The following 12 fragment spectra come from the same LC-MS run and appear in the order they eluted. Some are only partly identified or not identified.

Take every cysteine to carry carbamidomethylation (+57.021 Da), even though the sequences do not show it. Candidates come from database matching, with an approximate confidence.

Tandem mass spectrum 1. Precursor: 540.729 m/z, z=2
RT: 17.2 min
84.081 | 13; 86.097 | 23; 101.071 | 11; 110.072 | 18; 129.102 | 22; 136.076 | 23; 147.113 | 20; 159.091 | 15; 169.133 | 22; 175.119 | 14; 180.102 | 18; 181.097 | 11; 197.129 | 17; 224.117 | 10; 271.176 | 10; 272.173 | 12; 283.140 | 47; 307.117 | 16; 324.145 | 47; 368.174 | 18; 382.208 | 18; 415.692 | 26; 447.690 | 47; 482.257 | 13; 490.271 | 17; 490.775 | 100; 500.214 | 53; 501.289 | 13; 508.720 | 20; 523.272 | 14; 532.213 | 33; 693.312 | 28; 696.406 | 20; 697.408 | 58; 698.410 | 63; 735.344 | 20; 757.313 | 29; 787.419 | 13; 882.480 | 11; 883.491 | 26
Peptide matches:
  WHQM(ox)CFR (prob. 95%)
Calculated monoisotopic mass: 1079.4429 Da; Cleavages seen: 3 of 6; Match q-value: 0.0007; Protein match: LIM zinc-binding domain-containing protein (PSYICH_LOCUS11927, A0A9P0CZL9); Stretches of unproven order: Q3-F6
Assigned peaks: 101.071 -> Q immonium, 110.072 -> H immonium, 159.091 -> W immonium, 175.119 -> y1, 324.145 -> b2, 415.692 -> y6-CH4SO++, 447.690 -> y6++, 532.213 -> precursor-NH3++, 693.312 -> y5-CH4SO, 757.313 -> y5

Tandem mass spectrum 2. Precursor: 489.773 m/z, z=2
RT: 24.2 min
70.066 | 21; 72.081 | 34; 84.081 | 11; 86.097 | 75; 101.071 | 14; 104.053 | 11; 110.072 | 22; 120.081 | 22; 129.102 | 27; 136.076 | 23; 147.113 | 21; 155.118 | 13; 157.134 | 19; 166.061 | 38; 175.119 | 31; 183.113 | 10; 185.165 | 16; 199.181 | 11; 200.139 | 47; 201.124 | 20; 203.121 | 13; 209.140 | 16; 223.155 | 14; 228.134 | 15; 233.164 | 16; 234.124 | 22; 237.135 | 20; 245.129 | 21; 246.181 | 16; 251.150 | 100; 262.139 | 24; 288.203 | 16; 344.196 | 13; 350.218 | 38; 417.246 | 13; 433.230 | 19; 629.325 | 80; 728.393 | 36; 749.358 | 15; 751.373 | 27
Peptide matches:
  IHVPDELR (prob. 99%)
Calculated monoisotopic mass: 977.5294 Da; Cleavages seen: 6 of 7; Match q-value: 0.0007; Protein match: cAMP-dependent protein kinase type II regulatory subunit (PSYICH_LOCUS11074, A0A9P0D4J9); Stretches of unproven order: P4-D5
Assigned peaks: 70.066 -> P immonium, 72.081 -> V immonium, 86.097 -> L/I immonium, 110.072 -> H immonium, 175.119 -> y1, 209.140 -> internal HV-CO, 223.155 -> a2, 237.135 -> internal HV, 251.150 -> b2, 288.203 -> y2, 350.218 -> b3, 417.246 -> y3, 433.230 -> y7++, 629.325 -> y5, 728.393 -> y6

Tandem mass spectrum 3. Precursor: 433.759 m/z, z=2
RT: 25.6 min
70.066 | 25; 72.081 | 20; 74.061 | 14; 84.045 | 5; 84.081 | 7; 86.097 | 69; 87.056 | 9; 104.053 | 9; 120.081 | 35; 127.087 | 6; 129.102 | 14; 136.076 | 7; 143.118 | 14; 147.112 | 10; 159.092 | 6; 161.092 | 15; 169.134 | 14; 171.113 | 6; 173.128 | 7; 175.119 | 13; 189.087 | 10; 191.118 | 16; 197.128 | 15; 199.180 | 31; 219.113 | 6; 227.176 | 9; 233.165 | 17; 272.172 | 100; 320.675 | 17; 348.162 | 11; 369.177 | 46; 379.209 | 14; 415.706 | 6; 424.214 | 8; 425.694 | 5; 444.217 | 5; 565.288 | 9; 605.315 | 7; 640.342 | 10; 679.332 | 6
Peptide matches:
  LIPVGDPR (prob. 50%)
  other (prob. 50%)
Assigned peaks: 70.066 -> P immonium, 72.081 -> V immonium, 86.097 -> L/I immonium, 169.134 -> internal PV-CO, 175.119 -> y1, 197.128 -> internal PV, 199.180 -> a2, 227.176 -> b2, 272.172 -> y2, 320.675 -> y6++, 369.177 -> internal PVGD, 444.217 -> y4, 640.342 -> y6

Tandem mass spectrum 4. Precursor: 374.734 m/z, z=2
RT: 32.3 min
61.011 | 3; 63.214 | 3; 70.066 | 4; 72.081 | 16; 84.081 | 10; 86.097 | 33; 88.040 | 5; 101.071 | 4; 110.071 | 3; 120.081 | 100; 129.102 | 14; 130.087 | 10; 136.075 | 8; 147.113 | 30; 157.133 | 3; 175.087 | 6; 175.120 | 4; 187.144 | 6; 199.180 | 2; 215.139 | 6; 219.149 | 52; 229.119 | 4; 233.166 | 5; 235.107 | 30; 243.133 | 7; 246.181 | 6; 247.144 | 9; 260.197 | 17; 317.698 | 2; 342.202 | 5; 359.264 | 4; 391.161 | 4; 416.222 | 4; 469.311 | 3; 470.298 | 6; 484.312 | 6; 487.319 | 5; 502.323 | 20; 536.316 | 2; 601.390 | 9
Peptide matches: unassigned

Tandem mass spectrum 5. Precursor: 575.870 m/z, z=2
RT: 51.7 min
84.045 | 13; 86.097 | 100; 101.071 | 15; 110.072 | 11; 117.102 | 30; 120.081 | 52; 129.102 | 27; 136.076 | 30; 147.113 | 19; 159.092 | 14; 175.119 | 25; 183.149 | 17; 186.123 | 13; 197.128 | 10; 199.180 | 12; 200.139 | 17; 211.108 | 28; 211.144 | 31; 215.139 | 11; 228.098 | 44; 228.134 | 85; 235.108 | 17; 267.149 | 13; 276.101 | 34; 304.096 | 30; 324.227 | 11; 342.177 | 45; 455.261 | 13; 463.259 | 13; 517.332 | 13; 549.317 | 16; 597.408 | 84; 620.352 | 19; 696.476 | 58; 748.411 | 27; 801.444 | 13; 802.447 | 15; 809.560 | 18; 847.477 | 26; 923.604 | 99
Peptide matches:
  VQNIVPLVIR (prob. 95%)
Calculated monoisotopic mass: 1149.7234 Da; Cleavages seen: 5 of 9; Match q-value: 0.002; Protein match: Replication protein A 32 kDa subunit (PSYICH_LOCUS9408, A0A9P0CVR8); Stretches of unproven order: V1-Q2, P6-I9
Assigned peaks: 84.045 -> Q-NH3 immonium, 86.097 -> L/I immonium, 101.071 -> Q immonium, 175.119 -> y1, 183.149 -> internal PL-CO, 197.128 -> internal VP, 200.139 -> a2, 211.108 -> b2-NH3, 211.144 -> internal PL, 228.134 -> b2, 342.177 -> b3, 455.261 -> b4, 597.408 -> y5, 696.476 -> y6, 809.560 -> y7, 923.604 -> y8

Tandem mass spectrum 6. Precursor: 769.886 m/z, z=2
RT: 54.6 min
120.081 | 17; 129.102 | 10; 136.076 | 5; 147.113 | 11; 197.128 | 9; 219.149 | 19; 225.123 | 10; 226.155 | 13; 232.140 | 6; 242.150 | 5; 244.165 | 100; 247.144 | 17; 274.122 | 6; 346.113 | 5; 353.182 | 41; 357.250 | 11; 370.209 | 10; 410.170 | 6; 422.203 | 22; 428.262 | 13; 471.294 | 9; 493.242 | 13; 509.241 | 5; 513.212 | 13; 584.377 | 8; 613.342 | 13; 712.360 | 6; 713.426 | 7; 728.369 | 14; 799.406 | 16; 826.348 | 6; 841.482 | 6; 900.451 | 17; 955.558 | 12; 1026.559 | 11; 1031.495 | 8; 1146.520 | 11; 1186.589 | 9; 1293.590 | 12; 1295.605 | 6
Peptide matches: no reliable match
Some peaks fit a peptide that may have been co-isolated: VFFDMTADGQPVGR/2 at m/z 770.36, with 232.140 -> y2, 247.144 -> b2, 428.262 -> y4, 509.241 -> b4, 613.342 -> y6, 728.369 -> y7, 799.406 -> y8, 900.451 -> y9, 1031.495 -> y10, 1146.520 -> y11, 1293.590 -> y12

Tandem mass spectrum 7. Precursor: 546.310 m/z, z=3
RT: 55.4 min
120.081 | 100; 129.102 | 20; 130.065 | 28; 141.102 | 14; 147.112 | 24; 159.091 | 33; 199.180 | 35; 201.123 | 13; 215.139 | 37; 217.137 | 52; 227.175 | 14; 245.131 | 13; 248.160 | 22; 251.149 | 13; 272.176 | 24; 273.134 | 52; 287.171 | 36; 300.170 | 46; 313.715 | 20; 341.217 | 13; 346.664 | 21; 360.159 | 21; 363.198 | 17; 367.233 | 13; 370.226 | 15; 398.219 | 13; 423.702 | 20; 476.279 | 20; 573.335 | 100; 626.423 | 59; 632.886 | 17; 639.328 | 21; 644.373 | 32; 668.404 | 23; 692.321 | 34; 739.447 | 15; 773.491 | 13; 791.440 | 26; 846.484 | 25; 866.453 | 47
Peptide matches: unknown

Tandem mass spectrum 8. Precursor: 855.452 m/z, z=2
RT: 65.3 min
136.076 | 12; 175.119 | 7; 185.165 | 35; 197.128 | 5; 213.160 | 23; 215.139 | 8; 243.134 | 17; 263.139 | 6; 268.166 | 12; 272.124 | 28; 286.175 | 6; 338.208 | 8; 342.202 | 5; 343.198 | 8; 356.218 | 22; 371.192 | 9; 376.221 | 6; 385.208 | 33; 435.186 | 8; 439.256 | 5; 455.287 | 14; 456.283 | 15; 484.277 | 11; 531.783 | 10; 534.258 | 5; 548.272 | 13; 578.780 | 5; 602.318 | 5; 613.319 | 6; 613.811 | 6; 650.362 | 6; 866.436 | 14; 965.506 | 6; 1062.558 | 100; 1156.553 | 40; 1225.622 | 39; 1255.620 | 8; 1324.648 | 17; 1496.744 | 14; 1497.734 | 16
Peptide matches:
  ELLVVPGGELEYYTK (prob. 80%)
  other (prob. 20%)
Assigned peaks: 136.076 -> Y immonium, 215.139 -> a2, 243.134 -> b2, 338.208 -> b3-H2O, 356.218 -> b3, 455.287 -> b4, 578.780 -> y10++, 1156.553 -> y10, 1255.620 -> y11

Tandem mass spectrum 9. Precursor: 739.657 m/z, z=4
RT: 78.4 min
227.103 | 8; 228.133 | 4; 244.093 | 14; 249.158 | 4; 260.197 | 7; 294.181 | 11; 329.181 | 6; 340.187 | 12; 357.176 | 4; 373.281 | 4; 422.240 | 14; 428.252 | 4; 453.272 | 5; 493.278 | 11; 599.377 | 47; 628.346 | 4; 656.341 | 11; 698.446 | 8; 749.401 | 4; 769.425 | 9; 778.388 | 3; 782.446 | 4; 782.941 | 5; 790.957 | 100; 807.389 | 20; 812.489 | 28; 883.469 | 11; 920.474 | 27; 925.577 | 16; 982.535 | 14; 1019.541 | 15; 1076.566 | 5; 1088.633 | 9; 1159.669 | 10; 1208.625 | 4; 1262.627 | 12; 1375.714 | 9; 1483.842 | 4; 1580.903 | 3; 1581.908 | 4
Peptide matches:
  LKADESYLVGEGLPPVQAYLNVPEIIK (prob. 99%)
Calculated monoisotopic mass: 2954.6005 Da; Cleavages seen: 16 of 26; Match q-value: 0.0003; Protein match: Pyruvate carboxylase (PSYICH_LOCUS11609, A0A9P0CYZ9); Stretches of unproven order: L1-D4, E5-Y7, E11-G12, P15-Q17, P23-E24, I26-K27
Assigned peaks: 227.103 -> internal PE, 228.133 -> internal VQ, 244.093 -> internal GEG, 260.197 -> y2, 294.181 -> internal PPV, 340.187 -> internal PEI, 357.176 -> internal GEGL, 373.281 -> y3, 422.240 -> internal PPVQ, 428.252 -> b4, 453.272 -> internal PEII, 493.278 -> internal PPVQA, 599.377 -> y5, 656.341 -> internal PPVQAY, 698.446 -> y6, 782.446 -> y14-NH3++, 782.941 -> y14-NH3++ 13C, 790.957 -> y14++, 807.389 -> b7, 812.489 -> y7, 920.474 -> b8, 925.577 -> y8, 1019.541 -> b9, 1076.566 -> b10, 1088.633 -> y9, 1159.669 -> y10, 1262.627 -> b12, 1375.714 -> b13, 1483.842 -> y13, 1580.903 -> y14, 1581.908 -> y14 13C

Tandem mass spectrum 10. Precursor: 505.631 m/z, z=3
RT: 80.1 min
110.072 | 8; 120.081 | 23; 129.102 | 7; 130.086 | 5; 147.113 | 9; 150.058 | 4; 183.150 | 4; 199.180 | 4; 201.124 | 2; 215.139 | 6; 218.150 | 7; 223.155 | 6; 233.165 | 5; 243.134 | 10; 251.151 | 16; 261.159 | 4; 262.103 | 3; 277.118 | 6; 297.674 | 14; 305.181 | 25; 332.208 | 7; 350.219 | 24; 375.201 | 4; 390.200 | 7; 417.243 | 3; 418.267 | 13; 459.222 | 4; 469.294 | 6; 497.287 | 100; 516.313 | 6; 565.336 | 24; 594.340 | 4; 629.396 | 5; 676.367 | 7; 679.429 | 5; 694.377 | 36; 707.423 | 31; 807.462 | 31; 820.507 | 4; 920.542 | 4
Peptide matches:
  HLVFPLLEFLSAK at M+1 (prob. 90%)
Calculated monoisotopic mass: 1512.8704 Da; Cleavages seen: 11 of 12; Stretches of unproven order: H1-L2
Assigned peaks: 110.072 -> H immonium, 120.081 -> F immonium, 129.102 -> y1-H2O, 130.086 -> y1-NH3, 147.113 -> y1, 201.124 -> y2-NH3, 215.139 -> internal LE-CO, 218.150 -> y2, 223.155 -> a2, 233.165 -> internal FL-CO, 243.134 -> internal LE, 251.151 -> b2, 261.159 -> internal FL, 277.118 -> internal EF, 297.674 -> b5++, 305.181 -> y3, 332.208 -> b3-H2O, 350.219 -> b3, 390.200 -> internal LEF, 418.267 -> y4, 469.294 -> a4, 497.287 -> b4, 565.336 -> y5, 594.340 -> b5, 676.367 -> y6-H2O, 679.429 -> a6, 694.377 -> y6, 707.423 -> b6, 807.462 -> y7, 820.507 -> b7, 920.542 -> y8

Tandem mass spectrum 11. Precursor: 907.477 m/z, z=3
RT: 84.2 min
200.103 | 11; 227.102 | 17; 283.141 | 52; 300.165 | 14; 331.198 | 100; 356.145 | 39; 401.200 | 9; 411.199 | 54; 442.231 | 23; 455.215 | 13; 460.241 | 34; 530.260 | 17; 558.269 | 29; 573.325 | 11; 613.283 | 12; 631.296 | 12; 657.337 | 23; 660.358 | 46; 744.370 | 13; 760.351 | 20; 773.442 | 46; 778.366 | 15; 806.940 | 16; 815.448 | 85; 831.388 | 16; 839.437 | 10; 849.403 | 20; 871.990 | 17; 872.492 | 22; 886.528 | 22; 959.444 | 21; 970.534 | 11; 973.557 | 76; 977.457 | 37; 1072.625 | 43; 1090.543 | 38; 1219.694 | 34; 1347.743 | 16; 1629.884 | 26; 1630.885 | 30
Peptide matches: no confident match

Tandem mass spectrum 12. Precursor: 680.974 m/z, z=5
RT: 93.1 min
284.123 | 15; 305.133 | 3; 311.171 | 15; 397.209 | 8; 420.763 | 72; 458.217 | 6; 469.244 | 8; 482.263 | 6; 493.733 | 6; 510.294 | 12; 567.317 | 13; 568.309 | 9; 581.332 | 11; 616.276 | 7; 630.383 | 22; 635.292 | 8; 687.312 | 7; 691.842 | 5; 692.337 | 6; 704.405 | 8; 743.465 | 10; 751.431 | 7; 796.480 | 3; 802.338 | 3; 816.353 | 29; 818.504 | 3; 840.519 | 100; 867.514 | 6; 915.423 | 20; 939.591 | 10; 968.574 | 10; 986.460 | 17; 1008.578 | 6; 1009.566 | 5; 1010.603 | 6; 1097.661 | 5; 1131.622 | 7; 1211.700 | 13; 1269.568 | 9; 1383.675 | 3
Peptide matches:
  ALAECAAEVAPDALIGIITNPVNSAVPIAAEVLK (prob. 90%)
Calculated monoisotopic mass: 3399.8323 Da; Cleavages seen: 12 of 33; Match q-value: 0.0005; Protein match: Malate dehydrogenase, mitochondrial (PSYICH_LOCUS1346, A0A9P0CJV0); Stretches of unproven order: A1-A6, P11-A13, L14-V22, S24-A25, A29-K34
Assigned peaks: 284.123 -> internal APD, 311.171 -> internal NPV, 397.209 -> internal EVAP, 420.763 -> y8++, 469.244 -> internal PVNSA, 482.263 -> internal PIAAE, 510.294 -> internal PDALI, 567.317 -> internal PDALIG, 568.309 -> internal PVNSAV, 581.332 -> internal PIAAEV, 616.276 -> b6, 630.383 -> y6, 687.312 -> b7, 743.465 -> y7, 816.353 -> b8, 840.519 -> y8, 915.423 -> b9, 939.591 -> y9, 986.460 -> b10, 1097.661 -> y11, 1211.700 -> y12, 1269.568 -> b13

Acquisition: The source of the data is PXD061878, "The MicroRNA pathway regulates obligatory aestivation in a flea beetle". Species of origin: Psylliodes chrysocephalus. Recorded for this sample: material: whole body, adult females (pool of 4). Enzymatic digestion was performed using trypsin. Instrument: Q Exactive; fragmentation: HCD.